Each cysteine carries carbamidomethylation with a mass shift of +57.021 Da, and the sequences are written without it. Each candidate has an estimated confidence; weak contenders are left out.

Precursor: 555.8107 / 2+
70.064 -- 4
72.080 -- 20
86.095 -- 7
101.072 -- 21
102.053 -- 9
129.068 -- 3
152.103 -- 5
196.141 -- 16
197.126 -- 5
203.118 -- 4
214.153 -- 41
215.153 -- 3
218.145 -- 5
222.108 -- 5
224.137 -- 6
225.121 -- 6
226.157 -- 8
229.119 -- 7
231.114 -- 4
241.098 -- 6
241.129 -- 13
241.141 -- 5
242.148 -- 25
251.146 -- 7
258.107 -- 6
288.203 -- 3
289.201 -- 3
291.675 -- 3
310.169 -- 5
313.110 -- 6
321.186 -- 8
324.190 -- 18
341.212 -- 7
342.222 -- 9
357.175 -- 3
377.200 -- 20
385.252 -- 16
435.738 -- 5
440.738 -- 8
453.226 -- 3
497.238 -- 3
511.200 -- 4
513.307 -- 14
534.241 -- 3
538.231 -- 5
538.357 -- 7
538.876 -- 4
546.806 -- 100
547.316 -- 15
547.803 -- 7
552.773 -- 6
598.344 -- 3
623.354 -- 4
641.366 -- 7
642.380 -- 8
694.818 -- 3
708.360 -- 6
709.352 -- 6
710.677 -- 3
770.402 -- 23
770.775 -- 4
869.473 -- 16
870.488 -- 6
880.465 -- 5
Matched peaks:
70.064 → immonium P
72.080 → immonium V
86.095 → immonium L/I
101.072 → a1
102.053 → immonium E
214.153 → a2
224.137 → b2-18
225.121 → b2-17
242.148 → b2
258.107 → int EQ
288.203 → y2
321.186 → y5^2+
324.190 → b3-17
341.212 → b3
377.200 → y6-17^2+
385.252 → y3
453.226 → b4-17
513.307 → y4
546.806 → prec-18^2+
641.366 → y5
708.360 → b6-18
709.352 → b6-17
770.402 → y6
869.473 → y7
Top candidate: QLVEQQPIR
P(correct): 99%
Calculated monoisotopic mass: 1109.6193 Da; Precursor mass error: -11.2 ppm; Bonds covered: 6 of 8; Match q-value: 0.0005; Protein: Radial spoke head 6 homolog A (RSPH6A, A0A5F5PIM7); Species: Equus caballus

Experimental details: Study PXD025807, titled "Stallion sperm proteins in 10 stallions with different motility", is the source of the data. In terms of species, the sample is from Equus caballus. Experimental condition: material: spermatozoa; method: reversed-phase UHPLC, positive ESI, Q-TOF, auto MS/MS, label-free. The protease used was trypsin. Fragment ions were generated by CID.